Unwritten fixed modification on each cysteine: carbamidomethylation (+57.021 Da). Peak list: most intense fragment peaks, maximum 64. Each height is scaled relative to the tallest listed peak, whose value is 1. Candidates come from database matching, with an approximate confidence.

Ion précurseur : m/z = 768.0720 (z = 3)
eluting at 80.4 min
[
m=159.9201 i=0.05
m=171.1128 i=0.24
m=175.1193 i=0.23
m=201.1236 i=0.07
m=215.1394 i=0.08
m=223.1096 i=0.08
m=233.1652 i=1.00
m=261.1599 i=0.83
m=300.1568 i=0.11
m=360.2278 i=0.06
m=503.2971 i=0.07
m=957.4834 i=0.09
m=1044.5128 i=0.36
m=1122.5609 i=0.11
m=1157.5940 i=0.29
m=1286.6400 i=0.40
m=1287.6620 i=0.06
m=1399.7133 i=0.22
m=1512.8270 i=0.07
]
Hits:
1. FLVTGSANLLELSSTHESLAGR - 0.90
Mods: none | Formula: C100H164N28O34 | Calculated mass: 2301.1965 Da | Share of listed intensity explained: 83% | Bonds covered: 10 of 21 | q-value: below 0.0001
Peak annotations:
m/z 175.1193: y1
m/z 503.2971: y5
m/z 957.4834: y9
m/z 1044.5128: y10
m/z 1157.5940: y11
m/z 1286.6400: y12
m/z 1399.7133: y13
m/z 1512.8270: y14
m/z 261.1599: b2
m/z 360.2278: b3
m/z 233.1652: a2
m/z 201.1236: internal-VT

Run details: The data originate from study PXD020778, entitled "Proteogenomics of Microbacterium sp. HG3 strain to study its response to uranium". The biological source of the sample is Microbacterium sp. Recorded for this sample: strain: HG3. Digestion enzyme: trypsin. Acquisition instrument: Q Exactive HF.